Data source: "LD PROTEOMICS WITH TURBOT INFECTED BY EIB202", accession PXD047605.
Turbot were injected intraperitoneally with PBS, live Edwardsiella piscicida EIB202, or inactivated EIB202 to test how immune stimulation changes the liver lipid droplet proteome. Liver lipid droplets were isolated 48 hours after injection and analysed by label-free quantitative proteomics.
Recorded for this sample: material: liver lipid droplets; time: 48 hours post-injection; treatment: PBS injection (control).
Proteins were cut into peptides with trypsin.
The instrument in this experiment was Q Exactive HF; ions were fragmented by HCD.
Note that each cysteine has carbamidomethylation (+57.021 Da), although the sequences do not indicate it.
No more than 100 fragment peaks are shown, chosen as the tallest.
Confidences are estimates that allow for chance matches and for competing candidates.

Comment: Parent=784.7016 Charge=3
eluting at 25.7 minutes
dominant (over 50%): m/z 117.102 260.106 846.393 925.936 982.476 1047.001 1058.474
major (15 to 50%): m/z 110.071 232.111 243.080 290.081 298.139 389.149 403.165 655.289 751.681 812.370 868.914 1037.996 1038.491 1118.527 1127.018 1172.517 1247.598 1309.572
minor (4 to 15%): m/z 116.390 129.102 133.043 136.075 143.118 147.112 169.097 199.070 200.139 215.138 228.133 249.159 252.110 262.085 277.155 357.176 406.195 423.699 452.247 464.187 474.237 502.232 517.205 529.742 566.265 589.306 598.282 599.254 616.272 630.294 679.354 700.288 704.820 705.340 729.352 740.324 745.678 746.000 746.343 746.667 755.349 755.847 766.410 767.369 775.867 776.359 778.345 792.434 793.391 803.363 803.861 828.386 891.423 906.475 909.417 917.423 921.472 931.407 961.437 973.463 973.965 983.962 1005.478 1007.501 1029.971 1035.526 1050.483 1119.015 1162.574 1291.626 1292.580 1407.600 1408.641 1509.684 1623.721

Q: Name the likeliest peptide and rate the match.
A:
1. VCELNINTVHNPDPCHGTFK (confident)

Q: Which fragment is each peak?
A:
* 110.071 = H immonium
* 129.102 = y(1)-H2O
* 133.043 = C(cam) immonium
* 147.112 = y(1)
* 200.139 = internal LN-CO
* 228.133 = internal LN
* 232.111 = a(2)
* 252.110 = internal HN
* 260.106 = b(2)
* 262.085 = internal CE-CO
* 277.155 = y(2)-NH3
* 290.081 = internal CE
* 357.176 = internal ELN
* 389.149 = b(3)
* 403.165 = internal CEL
* 423.699 = y(7)++
* 452.247 = y(4)
* 464.187 = internal HNPD
* 474.237 = a(4)
* 502.232 = b(4)
* 517.205 = internal CELN
* 529.742 = y(9)++
* 589.306 = y(5)
* 599.254 = b(5)-NH3
* 616.272 = b(5)
* 655.289 = y(11)++
* 700.288 = internal PCHGTF
* 704.820 = y(12)++
* 729.352 = b(6)
* 746.343 = y(13)-H2O++
* 751.681 = y(19)+++
* 755.349 = y(13)++
* 755.847 = y(13)++ isotope
* 803.363 = y(14)-H2O++
* 803.861 = y(14)-NH3++
* 812.370 = y(14)++
* 828.386 = y(7)-H2O
* 846.393 = y(7)
* 868.914 = y(15)++
* 917.423 = y(16)-NH3++
* 925.936 = y(16)++
* 961.437 = y(8)
* 973.463 = y(17)-H2O++
* 973.965 = y(17)-NH3++
* 982.476 = y(17)++
* 1029.971 = b(18)++
* 1037.996 = y(18)-H2O++
* 1038.491 = y(18)-NH3++
* 1047.001 = y(18)++
* 1058.474 = y(9)
* 1127.018 = y(19)++
* 1162.574 = b(10)-H2O
* 1172.517 = y(10)
* 1309.572 = y(11)
* 1408.641 = y(12)
* 1509.684 = y(13)
* 1623.721 = y(14)